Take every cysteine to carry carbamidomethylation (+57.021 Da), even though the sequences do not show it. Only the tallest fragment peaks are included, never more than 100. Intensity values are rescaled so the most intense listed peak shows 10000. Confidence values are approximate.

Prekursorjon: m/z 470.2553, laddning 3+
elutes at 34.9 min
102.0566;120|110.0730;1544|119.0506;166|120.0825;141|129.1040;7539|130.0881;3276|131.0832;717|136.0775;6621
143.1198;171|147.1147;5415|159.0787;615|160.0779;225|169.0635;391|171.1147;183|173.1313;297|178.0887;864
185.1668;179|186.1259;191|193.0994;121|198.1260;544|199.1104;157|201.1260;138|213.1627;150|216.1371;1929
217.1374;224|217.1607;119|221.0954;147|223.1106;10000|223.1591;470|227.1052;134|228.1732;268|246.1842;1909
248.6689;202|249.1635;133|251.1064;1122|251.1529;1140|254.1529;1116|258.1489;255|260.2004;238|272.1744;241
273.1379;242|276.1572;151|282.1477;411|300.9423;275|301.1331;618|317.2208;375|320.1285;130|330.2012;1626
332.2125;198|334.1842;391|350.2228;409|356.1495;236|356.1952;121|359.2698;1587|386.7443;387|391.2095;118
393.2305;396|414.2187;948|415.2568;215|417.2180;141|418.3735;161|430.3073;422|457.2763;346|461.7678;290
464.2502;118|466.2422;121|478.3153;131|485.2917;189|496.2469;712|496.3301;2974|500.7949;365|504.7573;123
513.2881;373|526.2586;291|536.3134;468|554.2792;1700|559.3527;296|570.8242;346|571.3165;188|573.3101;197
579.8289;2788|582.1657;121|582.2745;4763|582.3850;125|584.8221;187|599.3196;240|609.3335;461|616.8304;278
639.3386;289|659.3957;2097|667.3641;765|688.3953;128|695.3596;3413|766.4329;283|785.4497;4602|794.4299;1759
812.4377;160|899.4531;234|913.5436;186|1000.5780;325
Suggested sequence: SYSASKPEELGIK
Confidence in the match: more likely than not, 65%
Runners-up: SYSASKPEEIGLK [less likely, 30%]
Peak annotations for the leading candidate:
102.0566	Imm-E
129.1040	y1-H2O+
130.0881	y1-NH3+
131.0832	SA-CO internal
136.0775	Imm-Y
143.1198	LG-CO internal
147.1147	y1+
159.0787	SA internal
171.1147	LG internal
198.1260	SK-H2O internal
199.1104	PE-CO internal
216.1371	SK internal
223.1106	a2+
227.1052	PE internal
251.1064	b2+
260.2004	y2+
317.2208	y3+
320.1285	b3-H2O+
356.1495	PEE internal
393.2305	y7++
430.3073	y4+
457.2763	y8++
464.2502	p-H2O+++
500.7949	y9++
526.2586	PEELG internal
536.3134	y10++
559.3527	y5+
570.8242	y11-H2O++
571.3165	y11-NH3++
579.8289	y11++
639.3386	PEELGI internal
688.3953	y6+
785.4497	y7+
913.5436	y8+
1000.5780	y9+

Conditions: Conditions of this sample: material: bacterial cells; medium: meat simulation medium; time: exponential growth phase. Digestion: trypsin. MS2 spectra: HCD, acquired on Q Exactive HF-X.